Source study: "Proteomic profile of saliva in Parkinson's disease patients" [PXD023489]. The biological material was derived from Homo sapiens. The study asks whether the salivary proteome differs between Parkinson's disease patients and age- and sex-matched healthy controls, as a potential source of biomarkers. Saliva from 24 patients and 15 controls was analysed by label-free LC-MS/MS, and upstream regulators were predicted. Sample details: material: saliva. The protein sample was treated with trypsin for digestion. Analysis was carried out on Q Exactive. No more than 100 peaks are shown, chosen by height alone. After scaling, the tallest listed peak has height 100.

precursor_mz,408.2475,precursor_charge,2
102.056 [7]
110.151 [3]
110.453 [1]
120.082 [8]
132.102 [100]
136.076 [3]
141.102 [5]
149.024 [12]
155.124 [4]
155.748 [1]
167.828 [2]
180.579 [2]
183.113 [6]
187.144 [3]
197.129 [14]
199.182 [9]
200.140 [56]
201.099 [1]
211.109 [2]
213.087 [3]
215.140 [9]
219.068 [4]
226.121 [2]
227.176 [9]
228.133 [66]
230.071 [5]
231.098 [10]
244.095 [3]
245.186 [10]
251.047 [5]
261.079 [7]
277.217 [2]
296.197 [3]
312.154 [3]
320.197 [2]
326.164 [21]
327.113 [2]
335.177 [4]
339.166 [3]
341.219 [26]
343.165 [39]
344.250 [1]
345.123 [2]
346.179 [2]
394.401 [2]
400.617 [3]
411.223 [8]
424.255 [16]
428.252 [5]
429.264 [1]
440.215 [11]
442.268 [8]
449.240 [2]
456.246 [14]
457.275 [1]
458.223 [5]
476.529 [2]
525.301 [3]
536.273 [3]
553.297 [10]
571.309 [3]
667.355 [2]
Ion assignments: 132.10 = y1 +I; 245.19 = y2 +I; 228.13 = b2 +NI; 341.22 = b3 +I; 442.27 = b4 +T; 571.31 = b5 +E; 227.18 = y2-18; 211.11 = b2-17; 424.26 = b4-18; 553.30 = b5-18; 200.14 = a2; 187.14 = IT-28 internal; 197.13 = IT-18 internal; 213.09 = TE-18 internal; 215.14 = IT internal; 231.10 = TE internal; 102.06 = imm(E)
Assignment: NIITEII
Confidence: 95%
Mods: none
Formula: C37H66N8O12
Precursor error: +0.5 ppm
Cleavages seen: 5 of 6
Precursor neutral mass: 814.480 Da
Specificity: one end was not made by the enzyme
Residues whose order the peaks leave open: N1-I2